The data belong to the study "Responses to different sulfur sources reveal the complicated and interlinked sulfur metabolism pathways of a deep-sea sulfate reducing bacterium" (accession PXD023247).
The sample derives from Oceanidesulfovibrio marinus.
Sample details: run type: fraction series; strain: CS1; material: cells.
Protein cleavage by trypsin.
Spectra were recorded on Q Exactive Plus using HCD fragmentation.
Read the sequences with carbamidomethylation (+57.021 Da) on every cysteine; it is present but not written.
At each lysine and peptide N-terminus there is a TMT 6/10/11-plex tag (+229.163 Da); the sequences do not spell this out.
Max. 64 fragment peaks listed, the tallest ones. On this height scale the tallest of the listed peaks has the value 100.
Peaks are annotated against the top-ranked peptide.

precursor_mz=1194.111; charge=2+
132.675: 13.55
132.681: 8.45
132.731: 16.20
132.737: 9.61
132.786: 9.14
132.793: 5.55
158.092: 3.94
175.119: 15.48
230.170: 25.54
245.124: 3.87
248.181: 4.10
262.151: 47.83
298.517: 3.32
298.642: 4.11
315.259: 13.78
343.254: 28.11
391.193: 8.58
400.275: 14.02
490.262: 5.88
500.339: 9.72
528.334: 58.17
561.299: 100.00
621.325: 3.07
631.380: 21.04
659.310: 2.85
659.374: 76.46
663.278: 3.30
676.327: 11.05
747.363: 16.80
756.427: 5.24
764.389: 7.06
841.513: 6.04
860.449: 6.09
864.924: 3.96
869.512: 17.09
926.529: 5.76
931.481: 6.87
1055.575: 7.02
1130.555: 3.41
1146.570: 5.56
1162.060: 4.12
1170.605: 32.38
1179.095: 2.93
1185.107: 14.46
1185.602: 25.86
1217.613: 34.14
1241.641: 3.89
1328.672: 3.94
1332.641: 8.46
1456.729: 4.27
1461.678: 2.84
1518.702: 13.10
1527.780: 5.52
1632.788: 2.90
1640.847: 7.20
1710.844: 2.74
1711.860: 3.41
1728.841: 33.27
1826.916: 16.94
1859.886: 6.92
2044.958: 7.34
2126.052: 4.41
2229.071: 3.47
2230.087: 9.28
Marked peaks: 175.119 y1 +R; 262.151 y2 +S; 391.193 y3 +E; 490.262 y4 +V; 561.299 y5 +A; 676.327 y6 +D; 747.363 y7 +A; 860.449 y8 +I; 931.481 y9 +A; 1146.570 y11 +SQ; 1217.613 y12 +A; 1332.641 y13 +D; 1461.678 y14 +E; 1518.702 y15 +G; 1728.841 y17 +PI; 864.924 y17^2; 1859.886 y18 +M; 2044.958 y20 +GQ; 343.254 b1 +L; 400.275 b2 +G; 528.334 b3 +Q; 659.374 b4 +M; 756.427 b5 +P; 869.512 b6 +I; 926.529 b7 +G; 1055.575 b8 +E; 1170.605 b9 +D; 1241.641 b10 +A; 1328.672 b11 +S; 1456.729 b12 +Q; 1527.780 b13 +A; 1640.847 b14 +I; 1826.916 b16 +AD; 2126.052 b19 +AVE; 158.092 y1-NH3; 245.124 y2-NH3; 315.259 a1; 500.339 a3; 631.380 a4; 841.513 a6; 1185.107 parent-H2O^2; 1185.602 parent-NH3^2; 230.170 whole tag
Call: LGQMPIGEDASQAIADAVESR
P(correct): 99%
Modifications: only the fixed ones | Elemental formula: C97[13C]4H168N27[15N]O36S | Calculated mass: 2386.2001 Da | Cleavages seen: 20 of 20 | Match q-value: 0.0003 | Neutral mass: 2386.207 Da | Order not shown by the fragments: none